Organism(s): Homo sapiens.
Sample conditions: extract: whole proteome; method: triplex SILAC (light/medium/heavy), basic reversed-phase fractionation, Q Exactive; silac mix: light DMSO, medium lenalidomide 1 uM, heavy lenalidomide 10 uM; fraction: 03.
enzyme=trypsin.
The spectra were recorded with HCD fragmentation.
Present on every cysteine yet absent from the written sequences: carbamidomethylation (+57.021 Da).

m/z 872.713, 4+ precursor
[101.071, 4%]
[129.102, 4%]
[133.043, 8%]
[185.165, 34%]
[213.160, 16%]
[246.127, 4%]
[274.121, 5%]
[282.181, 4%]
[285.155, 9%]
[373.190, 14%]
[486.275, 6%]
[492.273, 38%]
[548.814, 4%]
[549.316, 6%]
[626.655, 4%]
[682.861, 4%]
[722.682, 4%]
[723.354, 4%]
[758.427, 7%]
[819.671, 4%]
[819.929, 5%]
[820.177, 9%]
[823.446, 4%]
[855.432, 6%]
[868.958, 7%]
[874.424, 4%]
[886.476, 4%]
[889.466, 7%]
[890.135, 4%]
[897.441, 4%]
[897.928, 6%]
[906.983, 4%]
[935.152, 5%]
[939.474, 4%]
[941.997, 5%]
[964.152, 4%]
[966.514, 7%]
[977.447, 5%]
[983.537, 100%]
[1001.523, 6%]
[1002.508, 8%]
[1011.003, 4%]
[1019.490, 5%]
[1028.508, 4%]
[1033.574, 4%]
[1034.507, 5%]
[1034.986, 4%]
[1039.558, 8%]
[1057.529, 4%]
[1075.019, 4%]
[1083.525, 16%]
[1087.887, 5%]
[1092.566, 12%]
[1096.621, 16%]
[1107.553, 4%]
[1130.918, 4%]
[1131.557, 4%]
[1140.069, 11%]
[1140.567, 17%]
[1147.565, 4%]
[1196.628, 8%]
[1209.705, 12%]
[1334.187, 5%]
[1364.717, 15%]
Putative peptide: VICILSHPIKNTNDANSCQIIIPQNQVNRK [fairly confident]
Mods: only the fixed ones; Elemental formula: C148H251N47O46S2; Calculated monoisotopic mass: 3486.8188 Da; Intensity explained: 71%; Cleavages seen: 13 of 29; Neutral mass: 3486.823 Da; Order not shown by the fragments: V1-I2, L5-H7, P8-D14, A15-S17, N25-K30
Fragment assignments: y6 = 758.43 | y7 = 886.48 | y8 = 983.54 | y8^2 = 492.27 | y9 = 1096.62 | y9^2 = 548.81 | y10 = 1209.71 | y16^2 = 942.00 | y26^3 = 1001.52 | y28^3 = 1092.57 | y28^4 = 819.67 | b2 = 213.16 | b3 = 373.19 | b4 = 486.28 | b7 = 823.45 | b17^2 = 939.47 | b17^3 = 626.66 | b18^2 = 1019.49 | b19^2 = 1083.53 | b19^3 = 722.68 | b20^2 = 1140.07 | y1-18 = 129.10 | y8-17 = 966.51 | b19-17^2 = 1075.02 | b20-17^2 = 1131.56 | a2 = 185.17 | IC-28 internal = 246.13 | IC internal = 274.12 | imm(Q) = 101.07 | imm(C(cam)) = 133.04 | y28^4 iso1 = 819.93 | y28^4 iso2 = 820.18 | b20^2 iso1 = 1140.57